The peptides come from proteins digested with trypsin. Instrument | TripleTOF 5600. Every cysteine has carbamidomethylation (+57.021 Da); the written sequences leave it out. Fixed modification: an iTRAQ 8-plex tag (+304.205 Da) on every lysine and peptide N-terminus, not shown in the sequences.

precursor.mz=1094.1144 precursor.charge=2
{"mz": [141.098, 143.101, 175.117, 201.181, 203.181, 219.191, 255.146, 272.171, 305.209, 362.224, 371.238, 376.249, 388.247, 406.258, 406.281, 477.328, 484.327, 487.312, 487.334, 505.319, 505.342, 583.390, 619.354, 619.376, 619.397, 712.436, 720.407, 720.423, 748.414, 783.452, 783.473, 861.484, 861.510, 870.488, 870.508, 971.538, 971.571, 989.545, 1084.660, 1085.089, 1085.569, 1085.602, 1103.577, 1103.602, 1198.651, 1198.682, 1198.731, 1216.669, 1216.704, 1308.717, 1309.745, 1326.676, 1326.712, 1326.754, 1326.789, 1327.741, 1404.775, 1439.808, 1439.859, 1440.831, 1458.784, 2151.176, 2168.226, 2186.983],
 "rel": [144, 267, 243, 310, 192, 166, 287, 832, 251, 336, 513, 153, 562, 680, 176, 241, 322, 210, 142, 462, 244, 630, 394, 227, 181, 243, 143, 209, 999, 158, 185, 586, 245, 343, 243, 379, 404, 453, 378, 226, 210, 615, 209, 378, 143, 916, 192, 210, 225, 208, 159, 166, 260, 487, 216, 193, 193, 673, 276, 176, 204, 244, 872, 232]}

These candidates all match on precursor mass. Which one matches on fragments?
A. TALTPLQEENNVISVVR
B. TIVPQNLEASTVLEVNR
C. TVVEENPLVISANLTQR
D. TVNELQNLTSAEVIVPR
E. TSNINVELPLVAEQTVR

D fits best.

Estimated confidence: firm, 99%
Marked peaks:
  175.117 y1+
  272.171 y2+
  371.238 y3+
  484.327 y4+
  583.390 y5+
  712.436 y6+
  783.473 y7+
  870.508 y8+
  971.538 y9+
  1198.682 y11+
  1326.754 y12+
  1439.808 y13+
  720.407 y13++
  406.258 b1+
  505.319 b2+
  619.376 b3+
  748.414 b4+
  861.510 b5+
  989.545 b6+
  1103.602 b7+
  1216.669 b8+
  1404.775 b10+
  255.146 y2-NH3+
  1308.717 y12-H2O+
  487.312 b2-H2O+
  1458.784 b11-NH3+
  477.328 a2+
  720.423 a4+
  1085.602 precursor-NH3++